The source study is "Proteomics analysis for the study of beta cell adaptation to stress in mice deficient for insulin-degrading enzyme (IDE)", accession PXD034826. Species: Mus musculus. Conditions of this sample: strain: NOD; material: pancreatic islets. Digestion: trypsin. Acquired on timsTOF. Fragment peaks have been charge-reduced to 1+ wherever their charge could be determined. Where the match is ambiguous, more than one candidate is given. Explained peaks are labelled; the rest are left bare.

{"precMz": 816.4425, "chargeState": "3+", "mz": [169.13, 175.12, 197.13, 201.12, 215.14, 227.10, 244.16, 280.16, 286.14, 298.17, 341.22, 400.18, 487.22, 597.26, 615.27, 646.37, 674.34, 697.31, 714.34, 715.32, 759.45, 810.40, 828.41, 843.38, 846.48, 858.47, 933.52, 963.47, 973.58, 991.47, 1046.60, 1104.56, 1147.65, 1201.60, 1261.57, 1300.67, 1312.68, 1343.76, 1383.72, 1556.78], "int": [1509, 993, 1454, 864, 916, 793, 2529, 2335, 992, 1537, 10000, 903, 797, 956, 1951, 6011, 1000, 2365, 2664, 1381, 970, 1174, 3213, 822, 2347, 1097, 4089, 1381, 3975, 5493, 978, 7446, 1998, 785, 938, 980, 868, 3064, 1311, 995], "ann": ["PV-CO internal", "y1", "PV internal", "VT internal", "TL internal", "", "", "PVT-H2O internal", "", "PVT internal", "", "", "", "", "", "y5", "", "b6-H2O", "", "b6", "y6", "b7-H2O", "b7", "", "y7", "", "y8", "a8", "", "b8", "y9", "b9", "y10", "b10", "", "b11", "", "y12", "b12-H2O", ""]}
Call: (cam)-HHGPQTLYLPVTLSSIPVFQR (30%); else HH(cam)GPQTLYLPVTLSSIPVFQR (20%); else H(cam)HGPQTLYLPVTLSSIPVFQR (15%)
Same sequence; the site is what is uncertain.